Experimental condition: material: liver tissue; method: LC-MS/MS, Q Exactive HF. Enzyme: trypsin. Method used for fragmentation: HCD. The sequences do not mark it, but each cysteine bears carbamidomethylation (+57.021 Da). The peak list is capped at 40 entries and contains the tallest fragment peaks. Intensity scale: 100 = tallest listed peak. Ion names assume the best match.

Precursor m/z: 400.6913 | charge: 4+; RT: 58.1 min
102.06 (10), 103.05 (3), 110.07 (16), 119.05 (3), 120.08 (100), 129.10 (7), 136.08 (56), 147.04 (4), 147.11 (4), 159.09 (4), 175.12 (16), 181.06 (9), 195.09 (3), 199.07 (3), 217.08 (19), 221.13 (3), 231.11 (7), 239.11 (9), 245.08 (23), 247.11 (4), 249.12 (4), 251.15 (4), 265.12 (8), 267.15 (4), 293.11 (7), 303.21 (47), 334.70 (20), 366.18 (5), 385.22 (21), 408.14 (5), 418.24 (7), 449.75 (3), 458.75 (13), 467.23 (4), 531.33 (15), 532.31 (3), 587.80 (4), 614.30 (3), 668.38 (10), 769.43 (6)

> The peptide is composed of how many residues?
The peptide has 12 residues.

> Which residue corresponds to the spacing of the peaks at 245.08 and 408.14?
Between the peaks lies a gap of 163.06, matching tyrosine (Y), for which the residue mass is 163.06.

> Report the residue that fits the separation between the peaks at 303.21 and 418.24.
The spacing comes out at 115.03. That corresponds to aspartate (D), residue mass 115.03.

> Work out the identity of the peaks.
y1 175.12
y2 303.21
y3 418.24
y4 531.33
y5 668.38
y5²⁺ 334.70
y6 769.43
y6²⁺ 385.22
y7²⁺ 458.75
b2 245.08
b3 408.14
y7-H2O²⁺ 449.75
y9-H2O²⁺ 587.80
a2 217.08
int. FT-CO 221.13
int. FT-H2O 231.11
int. TH 239.11
int. FT 249.12
int. HL 251.15
int. EY-CO 265.12
int. EY 293.11
int. HLD 366.18
int. THLD 467.23
immonium E 102.06
immonium H 110.07
immonium F 120.08
immonium Y 136.08

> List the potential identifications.
DEYEFFTHLDKR
Est. probability: 0.99

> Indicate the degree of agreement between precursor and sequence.
Error -0.3 ppm vs. calculated m/z 400.6914.

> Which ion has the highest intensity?
Peak at m/z 120.08, assigned immonium F: the immonium ion of phenylalanine.

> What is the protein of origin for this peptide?
Phenylalanine-4-hydroxylase (PAH, P00439), residues 75 to 86.

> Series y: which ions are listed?
y1, y2, y3, y4, y5, y6 and y7.